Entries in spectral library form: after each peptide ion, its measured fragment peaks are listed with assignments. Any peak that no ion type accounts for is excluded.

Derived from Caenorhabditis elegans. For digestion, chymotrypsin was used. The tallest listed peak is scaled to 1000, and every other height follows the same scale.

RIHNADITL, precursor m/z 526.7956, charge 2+
110.071,24 Imm-H | 132.102,42 y1 |
186.087,19 internal NA | 201.123,20 internal DI-28 |
215.139,45 y2-18 | 229.118,14 internal DI |
233.149,129 y2 | 242.197,13 a2 |
270.192,12 b2 | 301.114,11 internal NAD |
330.166,12 internal DIT | 407.251,65 b3 |
461.250,10 b8^2 | 521.294,127 b4 |
564.337,27 a5 | 592.331,114 b5 |
690.333,91 b6-17 | 707.359,1000 b6 |
792.448,56 a7 | 820.442,79 b7 |
903.477,46 b8-18
How sure: 99%

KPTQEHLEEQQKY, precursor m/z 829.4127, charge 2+
209.129,130 b2-17 | 226.155,367 b2 |
239.114,121 internal EH-28 | 251.150,146 internal HL |
257.124,129 internal QQ | 257.161,126 internal QK |
267.109,141 internal EH | 293.150,208 y2-17 |
310.176,865 y2 | 369.140,123 internal EEQ-18 |
387.151,128 internal EEQ | 420.225,393 y3-18 |
456.210,154 internal PTQE | 473.737,121 b8-17^2 |
482.250,272 b8^2 | 509.237,224 internal EHLE |
546.770,354 b9^2 | 548.285,171 y4-18 |
584.307,191 b5 | 593.269,388 internal PTQEH |
693.373,157 a6 | 695.333,127 y5 |
703.352,118 b6-18 | 706.354,481 internal PTQEHL |
721.363,699 b6 | 765.360,221 y12^2 |
806.452,164 a7 | 824.382,221 y6 |
834.448,636 b7 | 945.476,126 b8-18 |
963.489,570 b8 | 1057.497,123 y8-17 |
1074.520,635 y8 | 1092.522,876 b9 |
1202.585,222 b10-18 | 1220.594,468 b10 |
1331.625,296 y10 | 1348.650,1000 b11 |
1432.675,323 y11 | 1529.725,239 y12
How sure: 99%

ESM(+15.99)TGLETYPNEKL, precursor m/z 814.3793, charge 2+
136.076,87 Imm-Y | 189.087,57 a2 |
217.082,69 b2 | 260.197,210 y2 |
306.111,62 internal M(+15.99)TG | 341.145,540 internal PNE |
346.107,207 b3-18 | 364.117,102 b3 |
389.240,87 y3 | 401.203,57 internal TGLE |
447.154,98 b4-18 | 469.240,351 internal PNEK |
503.283,82 y4 | 504.176,199 b5-18 |
582.323,70 y5-18 | 600.335,1000 y5 |
763.398,180 y6 | 864.447,116 y7 |
993.487,109 y8 | 1106.569,66 y9 |
1163.594,149 y10 | 1264.636,67 y11
How sure: 99%

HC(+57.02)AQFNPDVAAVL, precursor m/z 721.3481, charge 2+
143.118,68 internal VA-28 | 171.112,73 internal VA |
213.087,343 internal PD | 213.159,38 y2-18 |
231.170,95 y2 | 242.149,74 internal VAA |
262.118,58 internal FN | 298.097,76 b2 |
312.155,94 internal PDV | 327.130,40 internal NPD |
351.122,27 b3-18 | 369.134,32 b3 |
379.655,80 b6^2 | 383.193,56 internal PDVA |
428.183,43 b7^2 | 477.182,157 b8-17^2 |
497.193,159 b4 | 526.718,28 b9-17^2 |
616.265,37 a5 | 644.262,143 b5 |
730.308,43 a6 | 741.281,49 b6-17 |
758.304,843 b6 | 970.384,1000 b8 |
1069.454,246 b9 | 1123.464,34 b10-17 |
1140.490,160 b10 | 1183.531,30 a11 |
1211.528,126 b11
How sure: 99%

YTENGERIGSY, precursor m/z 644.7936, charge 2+
136.076,1000 Imm-Y | 182.081,241 y1 |
187.072,35 internal GE | 237.124,446 a2 |
247.108,248 b2-18 | 251.103,31 y2-18 |
265.119,117 b2 | 269.114,97 y2 |
283.105,21 internal ENG-18 | 301.115,32 internal ENG |
376.151,43 b3-18 | 457.216,23 internal NGER |
578.296,34 y5-17 | 595.321,161 y5 |
724.364,86 y6 | 763.373,22 y7-18 |
781.385,341 y7 | 822.376,22 a7 |
833.346,26 b7-17 | 850.370,70 b7 |
877.416,39 y8-18 | 878.403,112 y8-17 |
895.428,538 y8 | 1006.460,134 y9-18 |
1024.470,562 y9 | 1079.511,21 a10 |
1107.505,54 b10 | 1125.518,252 y10
How sure: 99%

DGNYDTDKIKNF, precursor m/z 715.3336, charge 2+
136.076,448 Imm-Y | 145.061,153 a2 |
166.086,211 y1 | 172.072,151 internal GN |
173.056,493 b2 | 242.187,157 internal KI |
244.130,268 internal DK | 250.119,235 internal NY-28 |
259.104,109 a3 | 263.103,458 y2-17 |
269.089,284 b3-18 | 278.114,89 internal NY |
280.130,392 y2 | 287.099,1000 b3 |
327.167,83 internal TDK-18 | 345.178,182 internal TDK |
370.282,83 internal KIK | 391.198,100 y3-17 |
408.225,499 y3 | 422.168,123 a4 |
450.163,190 b4 | 458.262,230 internal TDKI |
460.205,190 internal DTDK | 495.173,130 internal YDTD |
521.310,155 y4 | 548.164,148 b5-17 |
565.189,92 b5 | 649.404,183 y5 |
666.238,85 b6 | 764.431,141 y6 |
781.264,95 b7 | 848.453,118 y7-17 |
865.479,291 y7 | 892.333,78 b8-17 |
909.359,75 b8 | 962.493,82 y8-18 |
980.504,376 y8 | 1004.433,143 b9-18 |
1022.443,352 b9 | 1143.569,229 y9
How sure: 99%